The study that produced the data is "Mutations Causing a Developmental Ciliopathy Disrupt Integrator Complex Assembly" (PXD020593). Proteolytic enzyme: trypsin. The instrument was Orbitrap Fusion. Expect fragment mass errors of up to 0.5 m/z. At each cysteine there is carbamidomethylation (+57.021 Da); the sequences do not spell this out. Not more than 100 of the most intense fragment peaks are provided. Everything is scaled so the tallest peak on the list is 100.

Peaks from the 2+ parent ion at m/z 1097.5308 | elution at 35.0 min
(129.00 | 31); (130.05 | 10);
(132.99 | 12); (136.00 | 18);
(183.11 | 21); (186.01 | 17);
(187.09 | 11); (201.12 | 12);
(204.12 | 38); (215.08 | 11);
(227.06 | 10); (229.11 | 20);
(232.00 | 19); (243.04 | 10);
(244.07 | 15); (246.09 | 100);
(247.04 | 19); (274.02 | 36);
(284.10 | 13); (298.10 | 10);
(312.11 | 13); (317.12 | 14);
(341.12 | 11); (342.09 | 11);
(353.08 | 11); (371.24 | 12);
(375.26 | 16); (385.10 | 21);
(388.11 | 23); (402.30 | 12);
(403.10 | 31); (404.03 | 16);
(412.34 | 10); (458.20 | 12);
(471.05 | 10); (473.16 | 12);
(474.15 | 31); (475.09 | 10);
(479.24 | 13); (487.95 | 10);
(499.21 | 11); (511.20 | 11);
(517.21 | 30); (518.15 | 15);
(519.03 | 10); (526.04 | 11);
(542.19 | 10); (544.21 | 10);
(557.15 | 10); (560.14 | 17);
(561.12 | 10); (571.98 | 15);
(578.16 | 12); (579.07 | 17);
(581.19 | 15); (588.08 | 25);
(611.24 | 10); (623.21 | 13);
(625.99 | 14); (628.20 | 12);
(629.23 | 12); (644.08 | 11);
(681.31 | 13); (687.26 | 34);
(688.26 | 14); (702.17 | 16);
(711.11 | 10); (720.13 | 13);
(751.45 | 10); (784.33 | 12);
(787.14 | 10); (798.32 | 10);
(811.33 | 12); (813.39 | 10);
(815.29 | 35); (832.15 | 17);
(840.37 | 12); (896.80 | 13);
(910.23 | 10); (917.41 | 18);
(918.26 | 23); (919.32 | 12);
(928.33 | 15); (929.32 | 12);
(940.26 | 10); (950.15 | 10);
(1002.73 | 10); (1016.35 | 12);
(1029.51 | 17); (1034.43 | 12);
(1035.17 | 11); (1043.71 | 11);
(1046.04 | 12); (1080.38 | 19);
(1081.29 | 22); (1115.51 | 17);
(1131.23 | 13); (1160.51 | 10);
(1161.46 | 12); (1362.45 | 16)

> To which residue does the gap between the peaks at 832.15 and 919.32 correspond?
Taking the difference yields 87.17, in agreement with serine (S), residue mass 87.03.

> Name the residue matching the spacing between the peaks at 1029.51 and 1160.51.
Taking the difference yields 131.00, in agreement with methionine (M), residue mass 131.04.

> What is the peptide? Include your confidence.
CIEANMLSDMTLQGIEAIGK 99%

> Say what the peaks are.
129.00 y1-H2O; 132.99 a1; 186.01 y2-H2O; 204.12 y2; 246.09 a2; 274.02 b2; 317.12 y3; 385.10 b3-H2O; 388.11 y4; 403.10 b3; 474.15 b4; 475.09 b4+i; 499.21 y5-H2O; 517.21 y5; 560.14 a5; 588.08 b5; 687.26 y7; 688.26 y7+i; 702.17 b6-NH3; 798.32 y8-NH3; 815.29 y8; 832.15 b7; 919.32 b8; 928.33 y9; 1016.35 b9-H2O; 1029.51 y10; 1034.43 b9; 1160.51 y11; 1362.45 b12-NH3 or y13